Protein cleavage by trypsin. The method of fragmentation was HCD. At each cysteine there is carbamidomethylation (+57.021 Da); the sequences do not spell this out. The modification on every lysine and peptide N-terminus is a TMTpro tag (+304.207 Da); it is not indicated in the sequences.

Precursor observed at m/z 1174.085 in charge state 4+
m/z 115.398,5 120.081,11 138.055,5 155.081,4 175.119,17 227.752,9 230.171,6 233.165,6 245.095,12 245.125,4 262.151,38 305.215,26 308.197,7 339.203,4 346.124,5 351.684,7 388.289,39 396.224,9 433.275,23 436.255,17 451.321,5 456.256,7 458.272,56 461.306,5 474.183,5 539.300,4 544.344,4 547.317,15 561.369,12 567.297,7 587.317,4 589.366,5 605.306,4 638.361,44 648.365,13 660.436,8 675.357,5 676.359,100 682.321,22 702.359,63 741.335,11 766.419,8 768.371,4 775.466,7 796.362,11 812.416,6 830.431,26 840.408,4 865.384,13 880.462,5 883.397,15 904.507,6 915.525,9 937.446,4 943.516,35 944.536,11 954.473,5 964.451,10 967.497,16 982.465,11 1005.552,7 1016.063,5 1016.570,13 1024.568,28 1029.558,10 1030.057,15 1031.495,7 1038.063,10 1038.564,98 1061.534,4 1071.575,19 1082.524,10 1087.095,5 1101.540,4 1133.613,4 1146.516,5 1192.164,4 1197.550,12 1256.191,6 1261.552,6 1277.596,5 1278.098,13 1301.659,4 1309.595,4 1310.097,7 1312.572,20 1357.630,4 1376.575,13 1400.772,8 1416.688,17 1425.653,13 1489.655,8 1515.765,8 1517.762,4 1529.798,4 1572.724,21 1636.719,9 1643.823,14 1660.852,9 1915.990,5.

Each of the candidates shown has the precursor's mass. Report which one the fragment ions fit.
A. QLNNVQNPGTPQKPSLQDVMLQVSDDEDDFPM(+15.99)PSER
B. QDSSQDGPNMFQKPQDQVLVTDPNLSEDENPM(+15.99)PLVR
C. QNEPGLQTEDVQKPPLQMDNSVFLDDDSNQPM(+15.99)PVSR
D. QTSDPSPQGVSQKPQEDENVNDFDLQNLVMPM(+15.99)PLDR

C
Matching b and y ions: 2 for A, 3 for B, 27 for C and 3 for D.

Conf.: 99%
Peak labels: F immonium at 120.08, internal-PG at 155.08, y1 at 175.12, internal-PM(+15.99) at 245.10, y2-NH3 at 245.13, y2 at 262.15, whole tag at 305.22, internal-PPL at 308.20, internal-PLQ at 339.20, internal-TED at 346.12, y6++ at 351.68, internal-PGLQ at 396.22, b1 at 433.28, internal-PPLQ at 436.26, y4 at 458.27, internal-QTED at 474.18, b2 at 547.32, internal-QK at 561.37, internal-PPLQM at 567.30, y5 at 605.31, y6-CH4SO at 638.36, a3 at 648.37, internal-VQK at 660.44, b3 at 676.36, internal-PPLQMD at 682.32, y6 at 702.36, y7-CH4SO at 766.42, internal-DVQK at 775.47, b5-H2O at 812.42, b5 at 830.43, y8-CH4SO at 880.46, a6 at 915.53, b6 at 943.52, y9-CH4SO at 967.50, b13-H2O++ at 1029.56, b13-NH3++ at 1030.06, y9 at 1031.50, b13++ at 1038.56, b7 at 1071.58, y10-CH4SO at 1082.52, b14++ at 1087.10, y10 at 1146.52, b16++ at 1192.16, y11-CH4SO at 1197.55, b17++ at 1256.19, y11 at 1261.55, y23-CH4SO++ at 1277.60, y23-CH4SO++ M+1 at 1278.10, b9 at 1301.66, y23++ at 1309.60, y23++ M+1 at 1310.10, y12-CH4SO at 1312.57, y12 at 1376.58, b10 at 1416.69, y13-CH4SO at 1425.65, y13 at 1489.66, b11 at 1515.77, y14-CH4SO at 1572.72, y14 at 1636.72, b12 at 1643.82